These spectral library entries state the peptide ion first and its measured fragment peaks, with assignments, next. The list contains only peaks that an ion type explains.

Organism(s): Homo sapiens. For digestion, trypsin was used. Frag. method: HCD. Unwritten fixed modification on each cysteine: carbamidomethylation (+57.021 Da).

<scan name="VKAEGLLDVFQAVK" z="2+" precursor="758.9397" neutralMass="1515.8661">
<peaks>
  <Peak mz="120.081" i="0.517" annotation="Imm-F"/>
  <Peak mz="129.102" i="1.000" annotation="y1-H2O"/>
  <Peak mz="130.086" i="0.071" annotation="y1-NH3"/>
  <Peak mz="147.112" i="0.173" annotation="y1"/>
  <Peak mz="211.143" i="0.052" annotation="b2-NH3"/>
  <Peak mz="228.170" i="0.092" annotation="b2"/>
  <Peak mz="246.181" i="0.036" annotation="y2"/>
  <Peak mz="299.206" i="0.039" annotation="b3"/>
  <Peak mz="317.218" i="0.035" annotation="y3"/>
  <Peak mz="329.180" i="0.020" annotation="internal KAE"/>
  <Peak mz="428.251" i="0.035" annotation="b4"/>
  <Peak mz="445.276" i="0.037" annotation="y4"/>
  <Peak mz="592.344" i="0.072" annotation="y5"/>
  <Peak mz="691.410" i="0.020" annotation="y6"/>
  <Peak mz="709.408" i="0.080" annotation="y13^2+"/>
  <Peak mz="806.428" i="0.062" annotation="y7"/>
  <Peak mz="919.530" i="0.067" annotation="y8"/>
  <Peak mz="1089.629" i="0.096" annotation="y10"/>
  <Peak mz="1218.658" i="0.061" annotation="y11"/>
  <Peak mz="1289.717" i="0.124" annotation="y12"/>
  <Peak mz="1290.717" i="0.141" annotation="y12 13C"/>
</peaks>
</scan>
ID confidence: 99%

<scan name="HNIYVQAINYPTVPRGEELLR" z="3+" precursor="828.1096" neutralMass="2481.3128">
<peaks>
  <Peak mz="136.075" i="0.108" annotation="Imm-Y"/>
  <Peak mz="175.118" i="0.308" annotation="y1"/>
  <Peak mz="199.179" i="0.029" annotation="internal LL-CO"/>
  <Peak mz="200.102" i="0.033" annotation="internal QA"/>
  <Peak mz="200.138" i="0.125" annotation="internal NI-CO"/>
  <Peak mz="224.112" i="0.063" annotation="a2"/>
  <Peak mz="227.174" i="0.041" annotation="internal LL"/>
  <Peak mz="228.133" i="0.130" annotation="internal NI"/>
  <Peak mz="234.097" i="0.035" annotation="b2-H2O"/>
  <Peak mz="235.081" i="0.159" annotation="b2-NH3"/>
  <Peak mz="252.108" i="1.000" annotation="b2"/>
  <Peak mz="271.174" i="0.033" annotation="y2-NH3"/>
  <Peak mz="299.170" i="0.061" annotation="internal VQA"/>
  <Peak mz="337.197" i="0.037" annotation="a3"/>
  <Peak mz="347.180" i="0.526" annotation="b3-H2O"/>
  <Peak mz="348.165" i="0.065" annotation="b3-NH3"/>
  <Peak mz="365.191" i="0.450" annotation="b3"/>
  <Peak mz="391.196" i="0.149" annotation="internal NIY"/>
  <Peak mz="401.285" i="0.113" annotation="y3"/>
  <Peak mz="462.232" i="0.071" annotation="internal YVQA"/>
  <Peak mz="485.275" i="0.041" annotation="y8^2+"/>
  <Peak mz="490.263" i="0.043" annotation="internal NIYV"/>
  <Peak mz="500.256" i="0.061" annotation="a4"/>
  <Peak mz="511.227" i="0.043" annotation="b4-NH3"/>
  <Peak mz="528.253" i="0.146" annotation="b4"/>
  <Peak mz="530.326" i="0.075" annotation="y4"/>
  <Peak mz="599.329" i="0.063" annotation="a5"/>
  <Peak mz="627.321" i="0.092" annotation="b5"/>
  <Peak mz="633.859" i="0.117" annotation="y11^2+"/>
  <Peak mz="715.388" i="0.074" annotation="y12^2+"/>
  <Peak mz="716.391" i="0.097" annotation="y6"/>
  <Peak mz="738.354" i="0.035" annotation="b6-NH3"/>
  <Peak mz="755.383" i="0.081" annotation="b6"/>
  <Peak mz="763.896" i="0.040" annotation="y13-NH3^2+"/>
  <Peak mz="772.410" i="0.155" annotation="y13^2+"/>
  <Peak mz="820.433" i="0.071" annotation="y14-NH3^2+"/>
  <Peak mz="822.101" i="0.066" annotation="precursor-H2O^3+"/>
  <Peak mz="826.416" i="0.074" annotation="b7"/>
  <Peak mz="864.470" i="0.373" annotation="y15^2+"/>
  <Peak mz="919.497" i="0.065" annotation="y16-H2O^2+"/>
  <Peak mz="919.989" i="0.167" annotation="y16-NH3^2+"/>
  <Peak mz="928.499" i="0.571" annotation="y16^2+"/>
  <Peak mz="952.517" i="0.167" annotation="y8-NH3"/>
  <Peak mz="978.032" i="0.552" annotation="y17^2+"/>
  <Peak mz="1051.051" i="0.044" annotation="y18-NH3^2+"/>
  <Peak mz="1059.564" i="0.801" annotation="y18^2+"/>
  <Peak mz="1107.100" i="0.029" annotation="y19-H2O^2+"/>
  <Peak mz="1116.105" i="0.535" annotation="y19^2+"/>
  <Peak mz="1152.626" i="0.045" annotation="y10-NH3"/>
  <Peak mz="1164.617" i="0.054" annotation="y20-NH3^2+"/>
  <Peak mz="1173.127" i="0.543" annotation="y20^2+"/>
  <Peak mz="1249.682" i="0.214" annotation="y11-NH3"/>
  <Peak mz="1266.713" i="0.063" annotation="y11"/>
  <Peak mz="1412.738" i="0.045" annotation="y12-NH3"/>
  <Peak mz="1429.769" i="0.032" annotation="y12"/>
  <Peak mz="1526.779" i="0.124" annotation="y13-NH3"/>
  <Peak mz="1543.815" i="0.038" annotation="y13"/>
</peaks>
</scan>
ID confidence: 99%

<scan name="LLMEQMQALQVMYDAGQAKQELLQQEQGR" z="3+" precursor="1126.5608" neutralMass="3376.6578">
<peaks>
  <Peak mz="101.071" i="0.181" annotation="Imm-Q"/>
  <Peak mz="104.053" i="0.222" annotation="Imm-M"/>
  <Peak mz="136.075" i="0.062" annotation="Imm-Y"/>
  <Peak mz="175.118" i="0.105" annotation="y1"/>
  <Peak mz="199.180" i="0.667" annotation="a2"/>
  <Peak mz="217.136" i="0.079" annotation="internal LM-CO"/>
  <Peak mz="227.175" i="1.000" annotation="b2"/>
  <Peak mz="232.140" i="0.146" annotation="y2"/>
  <Peak mz="233.095" i="0.076" annotation="internal ME-CO"/>
  <Peak mz="240.097" i="0.080" annotation="internal EQ-H2O"/>
  <Peak mz="242.148" i="0.059" annotation="internal LQ"/>
  <Peak mz="245.131" i="0.092" annotation="internal LM"/>
  <Peak mz="258.107" i="0.146" annotation="internal EQ"/>
  <Peak mz="260.106" i="0.131" annotation="internal QM"/>
  <Peak mz="261.090" i="0.388" annotation="internal ME"/>
  <Peak mz="331.142" i="0.063" annotation="internal MQA"/>
  <Peak mz="358.214" i="0.183" annotation="b3"/>
  <Peak mz="360.198" i="0.198" annotation="y3"/>
  <Peak mz="371.137" i="0.152" annotation="internal MEQ-H2O"/>
  <Peak mz="374.172" i="0.138" annotation="internal LME"/>
  <Peak mz="388.162" i="0.092" annotation="internal QMQ"/>
  <Peak mz="389.147" i="0.479" annotation="internal MEQ"/>
  <Peak mz="412.253" i="0.065" annotation="internal ALQV"/>
  <Peak mz="459.262" i="0.071" annotation="a4"/>
  <Peak mz="469.247" i="0.068" annotation="b4-H2O"/>
  <Peak mz="487.256" i="0.165" annotation="b4"/>
  <Peak mz="489.241" i="0.171" annotation="y4"/>
  <Peak mz="502.232" i="0.127" annotation="internal LMEQ"/>
  <Peak mz="597.306" i="0.060" annotation="b5-H2O"/>
  <Peak mz="598.291" i="0.067" annotation="b5-NH3"/>
  <Peak mz="615.318" i="0.185" annotation="b5"/>
  <Peak mz="617.299" i="0.185" annotation="y5"/>
  <Peak mz="678.862" i="0.061" annotation="y11^2+"/>
  <Peak mz="714.378" i="0.063" annotation="y12^2+"/>
  <Peak mz="728.333" i="0.083" annotation="b6-H2O"/>
  <Peak mz="745.358" i="0.255" annotation="y6"/>
  <Peak mz="806.922" i="0.114" annotation="y14^2+"/>
  <Peak mz="842.443" i="0.219" annotation="y15^2+"/>
  <Peak mz="858.438" i="0.213" annotation="y7"/>
  <Peak mz="874.407" i="0.069" annotation="b7"/>
  <Peak mz="899.949" i="0.123" annotation="y16^2+"/>
  <Peak mz="928.430" i="0.059" annotation="b8-NH3"/>
  <Peak mz="945.446" i="0.127" annotation="b8"/>
  <Peak mz="971.522" i="0.179" annotation="y8"/>
  <Peak mz="981.487" i="0.238" annotation="y17^2+"/>
  <Peak mz="1047.006" i="0.495" annotation="y18^2+"/>
  <Peak mz="1096.539" i="0.380" annotation="y19^2+"/>
  <Peak mz="1100.577" i="0.143" annotation="y9"/>
  <Peak mz="1152.057" i="0.240" annotation="y20-NH3^2+"/>
  <Peak mz="1160.568" i="0.416" annotation="y20^2+"/>
  <Peak mz="1217.115" i="0.535" annotation="y21^2+"/>
  <Peak mz="1228.626" i="0.242" annotation="y10"/>
  <Peak mz="1252.635" i="0.597" annotation="y22^2+"/>
  <Peak mz="1308.152" i="0.248" annotation="b23-H2O^2+"/>
  <Peak mz="1316.666" i="0.428" annotation="y23^2+"/>
  <Peak mz="1356.724" i="0.125" annotation="y11"/>
  <Peak mz="1373.647" i="0.061" annotation="y24-NH3^2+"/>
  <Peak mz="1382.182" i="0.406" annotation="y24^2+"/>
  <Peak mz="1427.742" i="0.133" annotation="y12"/>
  <Peak mz="1437.703" i="0.152" annotation="y25-NH3^2+"/>
  <Peak mz="1446.219" i="0.156" annotation="y25^2+"/>
  <Peak mz="1502.217" i="0.061" annotation="y26-NH3^2+"/>
  <Peak mz="1510.728" i="0.142" annotation="y26^2+"/>
  <Peak mz="1576.232" i="0.138" annotation="y27^2+"/>
  <Peak mz="1612.845" i="0.098" annotation="y14"/>
  <Peak mz="1683.871" i="0.187" annotation="y15"/>
</peaks>
</scan>
ID confidence: 99%

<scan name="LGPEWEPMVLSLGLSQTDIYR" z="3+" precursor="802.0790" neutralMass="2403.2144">
<peaks>
  <Peak mz="101.071" i="0.135" annotation="Imm-Q"/>
  <Peak mz="102.055" i="0.495" annotation="Imm-E"/>
  <Peak mz="104.053" i="0.044" annotation="Imm-M"/>
  <Peak mz="136.076" i="0.986" annotation="Imm-Y"/>
  <Peak mz="143.118" i="0.148" annotation="a2"/>
  <Peak mz="159.092" i="0.046" annotation="Imm-W"/>
  <Peak mz="171.113" i="0.094" annotation="b2"/>
  <Peak mz="175.119" i="0.249" annotation="y1"/>
  <Peak mz="258.145" i="0.123" annotation="internal SLG"/>
  <Peak mz="284.124" i="0.086" annotation="internal GPE"/>
  <Peak mz="328.168" i="0.080" annotation="internal PMV"/>
  <Peak mz="338.182" i="0.163" annotation="y2"/>
  <Peak mz="371.230" i="0.075" annotation="internal LSLG"/>
  <Peak mz="451.266" i="0.226" annotation="y3"/>
  <Peak mz="566.294" i="0.201" annotation="y4"/>
  <Peak mz="583.289" i="0.105" annotation="b5"/>
  <Peak mz="667.344" i="0.329" annotation="y5"/>
  <Peak mz="712.329" i="0.313" annotation="b6"/>
  <Peak mz="778.376" i="0.044" annotation="y6-NH3"/>
  <Peak mz="795.399" i="0.314" annotation="y6"/>
  <Peak mz="864.425" i="0.078" annotation="y7-H2O"/>
  <Peak mz="882.431" i="0.821" annotation="y7"/>
  <Peak mz="940.423" i="0.348" annotation="b8"/>
  <Peak mz="995.517" i="0.263" annotation="y8"/>
  <Peak mz="1011.489" i="0.043" annotation="a9"/>
  <Peak mz="1034.527" i="0.043" annotation="y9-H2O"/>
  <Peak mz="1035.519" i="0.092" annotation="y9-NH3"/>
  <Peak mz="1039.494" i="0.336" annotation="b9"/>
  <Peak mz="1052.537" i="1.000" annotation="y9"/>
  <Peak mz="1152.570" i="0.091" annotation="b10"/>
  <Peak mz="1165.618" i="0.128" annotation="y10"/>
  <Peak mz="1221.595" i="0.109" annotation="b11-H2O"/>
  <Peak mz="1239.600" i="0.048" annotation="b11"/>
  <Peak mz="1252.652" i="0.188" annotation="y11"/>
</peaks>
</scan>
ID confidence: 99%

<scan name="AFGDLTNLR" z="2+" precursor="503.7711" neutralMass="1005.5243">
<peaks>
  <Peak mz="112.088" i="0.025" annotation="Imm-R-NH3"/>
  <Peak mz="120.082" i="1.000" annotation="Imm-F"/>
  <Peak mz="158.093" i="0.069" annotation="y1-NH3"/>
  <Peak mz="175.120" i="0.341" annotation="y1"/>
  <Peak mz="177.103" i="0.024" annotation="internal FG-CO"/>
  <Peak mz="191.119" i="0.676" annotation="a2"/>
  <Peak mz="200.139" i="0.034" annotation="internal NL-CO"/>
  <Peak mz="205.098" i="0.036" annotation="internal FG"/>
  <Peak mz="215.140" i="0.031" annotation="internal LT"/>
  <Peak mz="219.114" i="0.142" annotation="b2"/>
  <Peak mz="228.136" i="0.025" annotation="internal NL"/>
  <Peak mz="271.179" i="0.028" annotation="y2-NH3"/>
  <Peak mz="276.137" i="0.020" annotation="b3"/>
  <Peak mz="288.204" i="0.042" annotation="y2"/>
  <Peak mz="320.125" i="0.078" annotation="internal FGD"/>
  <Peak mz="329.184" i="0.023" annotation="internal LTN"/>
  <Peak mz="385.221" i="0.035" annotation="y3-NH3"/>
  <Peak mz="402.248" i="0.074" annotation="y3"/>
  <Peak mz="616.380" i="0.575" annotation="y5"/>
  <Peak mz="731.411" i="0.129" annotation="y6"/>
  <Peak mz="770.423" i="0.049" annotation="y7-H2O"/>
  <Peak mz="771.407" i="0.034" annotation="y7-NH3"/>
  <Peak mz="788.429" i="0.778" annotation="y7"/>
  <Peak mz="935.501" i="0.020" annotation="y8"/>
</peaks>
</scan>
ID confidence: 99%